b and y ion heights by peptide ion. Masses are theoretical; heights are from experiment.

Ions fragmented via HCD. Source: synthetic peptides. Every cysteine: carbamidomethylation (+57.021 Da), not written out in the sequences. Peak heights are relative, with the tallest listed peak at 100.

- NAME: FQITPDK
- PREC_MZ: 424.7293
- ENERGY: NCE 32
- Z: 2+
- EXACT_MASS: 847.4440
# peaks
147.1128,15.0 y1
262.1397,16.0 y2
276.1343,36.0 b2
359.1925,100.0 y3
460.2402,29.0 y4
573.3243,21.0 y5
701.3828,7.0 y6
//

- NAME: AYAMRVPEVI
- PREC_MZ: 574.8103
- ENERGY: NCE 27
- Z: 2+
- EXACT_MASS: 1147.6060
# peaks
132.1019,28.0 y1
231.1703,21.0 y2
235.1077,30.0 b2
306.1448,10.0 b3
346.6811,1.0 b6++
395.2074,2.0 b7++
457.2657,15.0 y4
459.7287,17.0 b8++
509.2629,8.0 b9++
556.3341,3.0 y5
593.2864,11.0 b5
692.3549,29.0 b6
712.4352,8.0 y6
789.4076,1.0 b7
843.4757,20.0 y7
914.5128,73.0 y8
918.4502,100.0 b8
1017.5186,51.0 b9
1077.5762,2.0 y9
//

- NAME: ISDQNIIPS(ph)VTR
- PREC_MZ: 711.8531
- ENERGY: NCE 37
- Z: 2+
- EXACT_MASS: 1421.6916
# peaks
175.1190,100.0 y1
201.1234,25.0 b2
276.1666,18.0 y2
375.2350,11.0 y3
542.2334,7.0 y4
558.2518,41.0 b5
639.2862,9.0 y5
671.3359,17.0 b6
752.3702,12.0 y6
//

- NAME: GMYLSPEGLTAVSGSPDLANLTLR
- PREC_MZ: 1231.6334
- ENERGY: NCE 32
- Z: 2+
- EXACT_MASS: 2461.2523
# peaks
175.1190,12.0 y1
189.0692,8.0 b2
288.2030,6.0 y2
352.1326,51.0 b3
389.2507,12.0 y3
465.2166,8.0 b4
502.3347,6.0 y4
552.2487,12.0 b5
616.3777,10.0 y5
649.3014,1.0 b6
687.4148,11.0 y6
778.3440,2.0 b7
800.4988,36.0 y7
835.3655,5.0 b8
915.5258,1.0 y8
948.4495,6.0 b9
956.0128,16.0 y19++
999.5287,1.0 y20++
1012.5786,51.0 y9
1049.4972,3.0 b10
1099.6106,13.0 y10
1120.5343,2.0 b11
1156.6321,42.0 y11
1219.6028,2.0 b12
1243.6641,100.0 y12
1342.7325,41.0 y13
1413.7697,36.0 y14
1514.8173,46.0 y15
1627.9014,6.0 y16
1684.9229,14.0 y17
1813.9655,3.0 y18
1911.0182,29.0 y19
1998.0502,8.0 y20
//

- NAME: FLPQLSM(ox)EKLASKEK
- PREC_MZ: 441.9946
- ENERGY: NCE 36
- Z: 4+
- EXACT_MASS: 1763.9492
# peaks
147.1128,56.0 y1
246.1448,2.0 y4++
261.1598,37.0 b2
276.1554,45.0 y2
281.6634,2.0 y5++
338.2054,4.0 y6++
402.2529,9.0 y7++
404.2504,23.0 y3
427.2357,5.0 y11+++
466.7742,4.0 y8++
469.9219,3.0 y12+++
486.2711,5.0 b4
491.2824,59.0 y4
502.2728,13.0 y13+++
540.2919,12.0 y9++
562.3195,100.0 y5
583.8079,45.0 y10++
640.3500,24.0 y11++
675.4036,86.0 y6
681.3603,2.0 b12++
686.3872,2.0 b6
704.3792,7.0 y12++
803.4985,24.0 y7
932.5411,15.0 y8
1079.5765,4.0 y9
1166.6085,5.0 y10
//

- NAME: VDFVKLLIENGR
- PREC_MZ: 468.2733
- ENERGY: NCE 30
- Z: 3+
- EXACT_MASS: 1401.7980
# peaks
175.1190,5.0 y1
215.1026,39.0 b2
232.1404,8.0 y2
294.6586,3.0 y5++
346.1833,36.0 y3
362.1711,17.0 b3
461.2395,4.0 b4
471.7902,60.0 y8++
475.2259,80.0 y4
521.3244,18.0 y9++
586.3397,3.0 b10++
588.3100,77.0 y5
594.8586,34.0 y10++
652.3721,72.0 y11++
701.3940,90.0 y6
814.4781,100.0 y7
815.5026,51.0 b7
942.5731,41.0 y8
1041.6415,4.0 y9
//